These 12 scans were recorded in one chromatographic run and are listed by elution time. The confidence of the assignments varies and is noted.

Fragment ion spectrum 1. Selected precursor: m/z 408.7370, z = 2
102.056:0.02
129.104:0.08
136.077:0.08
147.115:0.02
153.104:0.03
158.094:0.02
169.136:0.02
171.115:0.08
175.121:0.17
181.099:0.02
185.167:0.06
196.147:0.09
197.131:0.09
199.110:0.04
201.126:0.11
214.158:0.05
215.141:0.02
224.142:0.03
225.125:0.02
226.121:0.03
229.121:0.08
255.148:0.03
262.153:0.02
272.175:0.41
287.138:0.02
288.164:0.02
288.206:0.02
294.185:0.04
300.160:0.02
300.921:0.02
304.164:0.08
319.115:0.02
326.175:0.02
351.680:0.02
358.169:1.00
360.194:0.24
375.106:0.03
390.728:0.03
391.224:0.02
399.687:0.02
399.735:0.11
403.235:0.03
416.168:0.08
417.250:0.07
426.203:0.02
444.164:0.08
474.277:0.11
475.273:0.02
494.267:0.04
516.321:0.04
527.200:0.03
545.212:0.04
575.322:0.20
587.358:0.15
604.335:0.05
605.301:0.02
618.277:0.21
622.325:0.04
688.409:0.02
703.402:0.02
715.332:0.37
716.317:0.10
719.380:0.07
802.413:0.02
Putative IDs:
* QLTGIER	high
Interpreted peaks:
ion	m/z
imm(E)	102.056
y1-NH3	158.094
y1	175.121
a2	214.158
b2-H2O	224.142
b2-NH3	225.125
y2-NH3	287.138
y5 2+	288.164
y2	304.164
b3-NH3	326.175
prec-H2O 2+	399.735
y3	417.250
y4	474.277
y5	575.322
y6	688.409
Probable second peptide in the scan: VEAIVER [z=2] - b2 229.121, b3 300.160, y3 403.235, y4 516.321, y5 587.358

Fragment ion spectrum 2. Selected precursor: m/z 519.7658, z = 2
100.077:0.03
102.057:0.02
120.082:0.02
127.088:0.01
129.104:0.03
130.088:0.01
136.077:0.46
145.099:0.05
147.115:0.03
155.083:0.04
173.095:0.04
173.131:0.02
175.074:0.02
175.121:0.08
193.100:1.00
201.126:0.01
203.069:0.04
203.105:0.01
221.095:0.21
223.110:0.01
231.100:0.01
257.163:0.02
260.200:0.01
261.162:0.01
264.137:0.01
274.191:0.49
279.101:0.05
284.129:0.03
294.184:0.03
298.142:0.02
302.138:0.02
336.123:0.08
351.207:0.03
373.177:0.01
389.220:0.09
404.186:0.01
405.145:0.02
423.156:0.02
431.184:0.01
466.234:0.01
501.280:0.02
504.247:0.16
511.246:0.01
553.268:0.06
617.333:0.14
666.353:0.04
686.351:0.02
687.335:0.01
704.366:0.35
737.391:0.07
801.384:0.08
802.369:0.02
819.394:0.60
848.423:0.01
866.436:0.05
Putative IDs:
* ATEALSDGFK	fairly high
Interpreted peaks:
ion	m/z
imm(E)	102.057
imm(F)	120.082
y1-H2O	129.104
y1-NH3	130.088
a2	145.099
y1	147.115
b2-H2O	155.083
b2	173.095
b3-H2O	284.129
y2	294.184
b3	302.138
y3	351.207
b4	373.177
y4	466.234
prec-NH3 2+	511.246
y5	553.268
y6	666.353
y7	737.391
y8-H2O	848.423
y8	866.436
Probable second peptide in the scan: GYDSLDDVR [z=2] - y1 175.121, b2 221.095, y2 274.191, b3 336.123, y3 389.220, b4 423.156, y4 504.247, y5 617.333, y6 704.366, y7 819.394

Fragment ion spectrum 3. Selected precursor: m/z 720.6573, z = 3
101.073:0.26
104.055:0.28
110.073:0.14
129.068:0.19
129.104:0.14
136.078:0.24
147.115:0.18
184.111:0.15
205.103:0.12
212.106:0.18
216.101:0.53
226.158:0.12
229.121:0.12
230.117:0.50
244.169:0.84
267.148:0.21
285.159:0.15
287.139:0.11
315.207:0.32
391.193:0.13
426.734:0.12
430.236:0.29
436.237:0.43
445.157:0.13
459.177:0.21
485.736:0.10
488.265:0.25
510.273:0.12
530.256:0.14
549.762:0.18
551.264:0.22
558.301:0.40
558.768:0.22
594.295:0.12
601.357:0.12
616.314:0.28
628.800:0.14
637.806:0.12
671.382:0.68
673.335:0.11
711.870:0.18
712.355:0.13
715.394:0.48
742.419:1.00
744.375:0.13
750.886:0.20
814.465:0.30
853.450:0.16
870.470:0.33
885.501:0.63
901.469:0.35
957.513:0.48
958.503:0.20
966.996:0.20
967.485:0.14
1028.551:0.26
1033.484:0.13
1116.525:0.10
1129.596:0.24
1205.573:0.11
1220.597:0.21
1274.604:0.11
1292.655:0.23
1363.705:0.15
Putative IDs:
* TNMDEFAMGGSTETSYYKK	low
Interpreted peaks:
ion	m/z
imm(M)	104.055
imm(Y)	136.078
y1	147.115
b2	216.101
y11	1220.597

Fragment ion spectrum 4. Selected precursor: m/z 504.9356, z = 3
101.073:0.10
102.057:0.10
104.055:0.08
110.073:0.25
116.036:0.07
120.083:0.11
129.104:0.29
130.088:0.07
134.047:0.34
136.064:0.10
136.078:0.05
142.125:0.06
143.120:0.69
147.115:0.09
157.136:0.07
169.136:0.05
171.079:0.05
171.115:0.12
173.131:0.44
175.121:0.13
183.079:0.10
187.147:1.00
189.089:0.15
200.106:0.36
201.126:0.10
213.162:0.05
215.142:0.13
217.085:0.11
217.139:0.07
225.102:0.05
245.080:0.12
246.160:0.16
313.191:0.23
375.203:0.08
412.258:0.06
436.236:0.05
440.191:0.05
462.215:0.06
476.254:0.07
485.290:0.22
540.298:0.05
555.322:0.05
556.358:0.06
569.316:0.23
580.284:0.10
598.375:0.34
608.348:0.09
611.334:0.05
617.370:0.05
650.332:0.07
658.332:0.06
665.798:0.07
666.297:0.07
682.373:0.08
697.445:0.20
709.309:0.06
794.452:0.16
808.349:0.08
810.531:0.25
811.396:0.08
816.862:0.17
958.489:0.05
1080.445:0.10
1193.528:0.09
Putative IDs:
* KLVSQLMAHEIED	low
Interpreted peaks:
ion	m/z
imm(M)	104.055
imm(H)	110.073
y1-H2O	116.036
y1	134.047
y2-H2O	245.080
b10 2+	569.316

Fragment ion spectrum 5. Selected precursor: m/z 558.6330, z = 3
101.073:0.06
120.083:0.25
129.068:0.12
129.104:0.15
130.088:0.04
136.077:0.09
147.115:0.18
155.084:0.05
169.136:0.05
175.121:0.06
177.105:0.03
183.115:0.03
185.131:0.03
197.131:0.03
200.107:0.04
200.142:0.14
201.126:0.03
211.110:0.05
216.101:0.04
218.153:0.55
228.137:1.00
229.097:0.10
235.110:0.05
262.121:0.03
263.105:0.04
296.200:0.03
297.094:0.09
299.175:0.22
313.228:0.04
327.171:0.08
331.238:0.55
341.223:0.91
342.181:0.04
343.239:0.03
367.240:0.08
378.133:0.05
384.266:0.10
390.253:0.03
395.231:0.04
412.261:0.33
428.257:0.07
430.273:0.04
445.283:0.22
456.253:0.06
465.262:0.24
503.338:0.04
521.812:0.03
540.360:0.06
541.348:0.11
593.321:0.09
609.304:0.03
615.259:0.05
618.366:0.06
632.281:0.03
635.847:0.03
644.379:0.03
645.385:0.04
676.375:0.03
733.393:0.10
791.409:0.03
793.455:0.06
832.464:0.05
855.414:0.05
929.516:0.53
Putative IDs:
* AGAGFNNIPVDDLSKR	high
Interpreted peaks:
ion	m/z
a2	101.073
imm(F)	120.083
b2	129.068
y1	175.121
b3	200.107
int. NNI	342.181
y3	390.253
y8-H2O 2+	456.253
y8 2+	465.262
y4	503.338
b7-NH3	615.259
y5	618.366
b7	632.281
y11 2+	635.847
y6	733.393
y7	832.464
y8	929.516

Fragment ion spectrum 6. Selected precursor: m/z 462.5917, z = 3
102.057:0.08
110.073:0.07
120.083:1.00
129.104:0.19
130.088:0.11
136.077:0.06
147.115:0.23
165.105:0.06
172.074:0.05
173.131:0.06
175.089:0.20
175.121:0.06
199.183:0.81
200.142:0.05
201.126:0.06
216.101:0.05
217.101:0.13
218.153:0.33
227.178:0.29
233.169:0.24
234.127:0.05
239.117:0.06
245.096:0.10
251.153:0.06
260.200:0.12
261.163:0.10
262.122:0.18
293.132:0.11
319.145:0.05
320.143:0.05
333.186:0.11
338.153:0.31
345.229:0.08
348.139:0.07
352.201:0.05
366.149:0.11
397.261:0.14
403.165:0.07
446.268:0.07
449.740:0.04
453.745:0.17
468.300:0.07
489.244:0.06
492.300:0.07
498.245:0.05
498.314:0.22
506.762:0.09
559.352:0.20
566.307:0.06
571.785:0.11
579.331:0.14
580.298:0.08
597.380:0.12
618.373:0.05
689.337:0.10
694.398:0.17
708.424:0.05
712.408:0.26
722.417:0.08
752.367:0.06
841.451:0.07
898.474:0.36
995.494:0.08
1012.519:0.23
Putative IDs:
* ILFNGEDVTHLK	high
Interpreted peaks:
ion	m/z
imm(E)	102.057
imm(H)	110.073
imm(F)	120.083
y1-H2O	129.104
y1-NH3	130.088
y1	147.115
int. NG	172.074
int. VT-CO	173.131
a2	199.183
int. VT	201.126
b2	227.178
int. LF-CO	233.169
int. FN-CO	234.127
int. TH	239.117
int. HL	251.153
y2	260.200
int. LF	261.163
int. FN	262.122
int. FNG	319.145
int. THL	352.201
y3	397.261
y8 2+	449.740
y9-NH3 2+	498.245
y4	498.314
y9 2+	506.762
y10-NH3 2+	571.785
y10 2+	580.298
y5	597.380
y6-H2O	694.398
y6	712.408
y7	841.451
y8	898.474
y9-NH3	995.494
y9	1012.519

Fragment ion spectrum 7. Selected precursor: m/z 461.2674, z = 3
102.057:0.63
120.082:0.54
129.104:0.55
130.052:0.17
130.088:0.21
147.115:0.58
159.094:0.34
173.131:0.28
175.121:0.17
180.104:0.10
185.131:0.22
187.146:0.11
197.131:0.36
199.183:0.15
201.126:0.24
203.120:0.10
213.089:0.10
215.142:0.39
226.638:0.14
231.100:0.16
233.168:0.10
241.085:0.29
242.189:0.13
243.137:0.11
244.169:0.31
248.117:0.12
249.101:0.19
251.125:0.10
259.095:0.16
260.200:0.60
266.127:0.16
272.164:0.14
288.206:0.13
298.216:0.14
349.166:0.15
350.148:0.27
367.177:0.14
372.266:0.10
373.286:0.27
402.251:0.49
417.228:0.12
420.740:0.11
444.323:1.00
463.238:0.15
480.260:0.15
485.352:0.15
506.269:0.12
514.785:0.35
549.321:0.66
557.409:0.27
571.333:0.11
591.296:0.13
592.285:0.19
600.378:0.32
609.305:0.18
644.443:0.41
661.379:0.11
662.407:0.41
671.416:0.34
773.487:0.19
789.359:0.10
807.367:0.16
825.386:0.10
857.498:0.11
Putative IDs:
* QHTLEESIALLK	high
Interpreted peaks:
ion	m/z
imm(E)	102.057
y1-H2O	129.104
y1-NH3	130.088
y1	147.115
y3 2+	187.146
y2-H2O	242.189
b2-H2O	248.117
b2-NH3	249.101
y2	260.200
b2	266.127
int. SIA	272.164
int. IAL	298.216
b3-H2O	349.166
b3-NH3	350.148
b3	367.177
y3	373.286
y4	444.323
b4-NH3	463.238
b4	480.260
y5	557.409
b5-H2O	591.296
b5-NH3	592.285
b5	609.305
y6	644.443
y7	773.487
b7-H2O	807.367
b7	825.386

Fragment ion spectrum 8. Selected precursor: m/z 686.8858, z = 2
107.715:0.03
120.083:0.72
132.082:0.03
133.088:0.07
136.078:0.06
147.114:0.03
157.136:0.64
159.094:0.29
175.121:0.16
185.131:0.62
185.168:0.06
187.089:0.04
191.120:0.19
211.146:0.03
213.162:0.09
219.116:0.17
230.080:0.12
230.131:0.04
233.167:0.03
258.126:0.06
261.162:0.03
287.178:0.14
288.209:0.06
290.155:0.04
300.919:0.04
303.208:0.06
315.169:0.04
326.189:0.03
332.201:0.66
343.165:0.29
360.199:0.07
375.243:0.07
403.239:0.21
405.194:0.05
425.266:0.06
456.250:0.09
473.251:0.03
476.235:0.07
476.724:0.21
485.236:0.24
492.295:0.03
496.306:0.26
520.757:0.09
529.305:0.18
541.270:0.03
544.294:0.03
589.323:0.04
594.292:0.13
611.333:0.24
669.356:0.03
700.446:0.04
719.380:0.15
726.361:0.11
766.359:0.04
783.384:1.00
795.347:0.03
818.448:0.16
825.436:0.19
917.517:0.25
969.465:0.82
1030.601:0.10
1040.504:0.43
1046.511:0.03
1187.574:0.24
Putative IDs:
* NDLIVVGETGLSR	fairly high
Interpreted peaks:
ion	m/z
y1	175.121
b2	230.080
a3	315.169
b3	343.165
y3	375.243
b4	456.250
y7	719.380
y8	818.448
y9	917.517
y10	1030.601
Probable second peptide in the scan: AIFAWGDDAHLR [z=2] - b2 185.131, y2 288.209, b3 332.201, b4 403.239, y3 425.266, y4 496.306, b5 589.323, y5 611.333, y6 726.361, y7 783.384, y8 969.465, y9 1040.504, y10 1187.574

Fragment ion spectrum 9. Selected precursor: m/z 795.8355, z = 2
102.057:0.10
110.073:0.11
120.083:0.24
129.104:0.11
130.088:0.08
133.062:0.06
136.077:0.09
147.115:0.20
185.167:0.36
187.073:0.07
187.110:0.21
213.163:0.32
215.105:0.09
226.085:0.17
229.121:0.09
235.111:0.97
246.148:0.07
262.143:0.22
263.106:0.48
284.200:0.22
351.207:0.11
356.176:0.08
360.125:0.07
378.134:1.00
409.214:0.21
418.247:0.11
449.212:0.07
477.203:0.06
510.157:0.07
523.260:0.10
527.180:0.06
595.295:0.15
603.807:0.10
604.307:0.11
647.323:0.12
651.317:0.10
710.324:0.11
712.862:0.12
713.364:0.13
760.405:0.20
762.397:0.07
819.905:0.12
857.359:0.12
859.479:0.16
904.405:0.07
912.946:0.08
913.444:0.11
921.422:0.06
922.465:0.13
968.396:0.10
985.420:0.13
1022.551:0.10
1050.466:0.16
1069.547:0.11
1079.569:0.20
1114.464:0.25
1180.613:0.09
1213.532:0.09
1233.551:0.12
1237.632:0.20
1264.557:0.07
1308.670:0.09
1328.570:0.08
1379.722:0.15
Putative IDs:
* DFDVEQM(+15.99)DWFDK	high
Interpreted peaks:
ion	m/z
imm(E)	102.057
imm(F)	120.083
y1-H2O	129.104
y1-NH3	130.088
y1	147.115
int. DV-CO	187.110
int. DV	215.105
int. VE	229.121
a2	235.111
y2	262.143
b2	263.106
b3-H2O	360.125
b3	378.134
y3	409.214
b4	477.203
y4	595.295
y5	710.324
y6	857.359
y7-CH4SO	921.422
y7-NH3	968.396
y7	985.420
y8-CH4SO	1050.466
y8	1114.464
y9	1213.532
y10-CH4SO	1264.557
y10	1328.570
Probable second peptide in the scan: IVAAGTGYVLNDGSVR [z=2] - b2 213.163, b3 284.200, y4 418.247, y6 647.323, y7 760.405, y8 859.479, y11 1180.613, y12 1237.632, y13 1308.670

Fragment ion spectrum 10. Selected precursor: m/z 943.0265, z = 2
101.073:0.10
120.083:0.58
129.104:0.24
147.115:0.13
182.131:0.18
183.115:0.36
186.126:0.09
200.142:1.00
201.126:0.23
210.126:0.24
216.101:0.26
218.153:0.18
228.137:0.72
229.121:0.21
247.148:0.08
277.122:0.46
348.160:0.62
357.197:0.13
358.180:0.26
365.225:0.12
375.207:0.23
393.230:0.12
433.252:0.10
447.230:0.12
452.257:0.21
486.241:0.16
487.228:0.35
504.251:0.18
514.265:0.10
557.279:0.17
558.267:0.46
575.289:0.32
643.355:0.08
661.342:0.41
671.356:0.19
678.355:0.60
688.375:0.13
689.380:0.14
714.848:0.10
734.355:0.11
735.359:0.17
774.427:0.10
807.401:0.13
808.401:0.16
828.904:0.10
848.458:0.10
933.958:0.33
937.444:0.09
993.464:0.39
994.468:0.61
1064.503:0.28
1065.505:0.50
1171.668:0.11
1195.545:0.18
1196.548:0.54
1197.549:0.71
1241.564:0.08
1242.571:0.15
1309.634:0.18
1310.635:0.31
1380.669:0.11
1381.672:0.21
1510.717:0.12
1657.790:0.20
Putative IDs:
* SQINASIAVQVLPMTANK	fairly high
Interpreted peaks:
ion	m/z
imm(Q)	101.073
y1-H2O	129.104
y1	147.115
b2	216.101
b5	514.265
y6	661.342
y7	774.427
y11	1171.668
Probable second peptide in the scan: QVFEAIMAGEEPESFAK [z=2] - y2 218.153, b2 228.137, y3 365.225, b3 375.207, y4 452.257, b4 504.251, b5 575.289, y6 678.355, b6 688.375, y7 807.401, y9 993.464, y10 1064.503, y11 1195.545

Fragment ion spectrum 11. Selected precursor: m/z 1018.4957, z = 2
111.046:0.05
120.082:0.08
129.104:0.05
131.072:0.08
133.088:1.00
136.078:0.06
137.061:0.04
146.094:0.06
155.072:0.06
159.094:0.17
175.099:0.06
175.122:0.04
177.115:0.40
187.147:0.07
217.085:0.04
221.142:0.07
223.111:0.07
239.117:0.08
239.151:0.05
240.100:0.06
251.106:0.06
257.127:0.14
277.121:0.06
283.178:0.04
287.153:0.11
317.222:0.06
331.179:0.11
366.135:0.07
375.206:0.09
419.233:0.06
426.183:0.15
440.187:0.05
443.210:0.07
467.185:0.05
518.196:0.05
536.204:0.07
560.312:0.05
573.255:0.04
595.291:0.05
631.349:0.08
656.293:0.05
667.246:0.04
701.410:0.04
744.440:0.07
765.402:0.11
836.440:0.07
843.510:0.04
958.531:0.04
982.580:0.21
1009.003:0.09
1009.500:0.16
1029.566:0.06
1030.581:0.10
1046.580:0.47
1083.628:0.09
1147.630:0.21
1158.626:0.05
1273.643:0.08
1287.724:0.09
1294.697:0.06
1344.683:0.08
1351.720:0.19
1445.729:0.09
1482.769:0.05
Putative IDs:
* SYDTSMGFTPLAGLTM(+15.99)ATR	high
Interpreted peaks:
ion	m/z
imm(F)	120.082
imm(Y)	136.078
y1	175.122
a2	223.111
b2	251.106
b3	366.135
b4	467.185
b5-H2O	536.204
y5	595.291
b6-H2O	667.246
y7	765.402
y8	836.440
y10-CH4SO	982.580
y10	1046.580
y11-CH4SO	1083.628
y11	1147.630
y13-CH4SO	1287.724
y12	1294.697
y13	1351.720
y14	1482.769
Probable second peptide in the scan: QQWFTADEADVLANEGLK [z=2] - b2 257.127, y3 317.222, b3 443.210, y5 560.312, y6 631.349, y8 843.510, y9 958.531, y10 1029.566, y12 1273.643, y13 1344.683, y14 1445.729

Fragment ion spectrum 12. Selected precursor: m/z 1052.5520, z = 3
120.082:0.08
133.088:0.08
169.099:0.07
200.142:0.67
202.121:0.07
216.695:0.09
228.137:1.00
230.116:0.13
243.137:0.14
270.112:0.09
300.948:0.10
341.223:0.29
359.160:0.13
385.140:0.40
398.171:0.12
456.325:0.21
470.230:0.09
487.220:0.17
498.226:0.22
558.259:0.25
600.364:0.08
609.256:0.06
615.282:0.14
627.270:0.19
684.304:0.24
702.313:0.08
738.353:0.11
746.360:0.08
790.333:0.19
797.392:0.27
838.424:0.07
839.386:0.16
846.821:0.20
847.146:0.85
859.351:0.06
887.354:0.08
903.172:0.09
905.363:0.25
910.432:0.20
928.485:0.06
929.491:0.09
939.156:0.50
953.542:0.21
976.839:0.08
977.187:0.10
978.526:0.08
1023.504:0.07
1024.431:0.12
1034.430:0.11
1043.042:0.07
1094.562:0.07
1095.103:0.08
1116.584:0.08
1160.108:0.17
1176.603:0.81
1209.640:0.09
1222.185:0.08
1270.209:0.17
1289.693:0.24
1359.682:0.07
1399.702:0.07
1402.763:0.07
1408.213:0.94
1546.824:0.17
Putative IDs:
* NIIPGGADVSFEVAGVQPTFEQAIDATRPR	fairly high
Interpreted peaks:
ion	m/z
imm(F)	120.082
a2	200.142
b2	228.137
b3	341.223
int. PGGAD	398.171
y5	600.364
y28 3+	976.839
y18 2+	978.526
y19 2+	1043.042
y20 2+	1116.584
y21 2+	1160.108
y22 2+	1209.640
y26 2+	1359.682
y27-NH3 2+	1399.702
y27 2+	1408.213

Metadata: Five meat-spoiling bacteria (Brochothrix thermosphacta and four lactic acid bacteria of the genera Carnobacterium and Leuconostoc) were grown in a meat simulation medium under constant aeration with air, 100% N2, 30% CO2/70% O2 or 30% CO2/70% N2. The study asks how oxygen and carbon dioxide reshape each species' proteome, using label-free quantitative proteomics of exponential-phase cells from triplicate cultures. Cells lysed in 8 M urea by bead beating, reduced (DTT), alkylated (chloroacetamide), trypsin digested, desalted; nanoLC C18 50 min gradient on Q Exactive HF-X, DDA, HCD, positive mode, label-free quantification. Sample details: material: bacterial cells; medium: meat simulation medium; time: exponential growth phase. Enzyme used for proteolysis: trypsin. The instrument was Q Exactive HF-X, and the fragmentation method was HCD.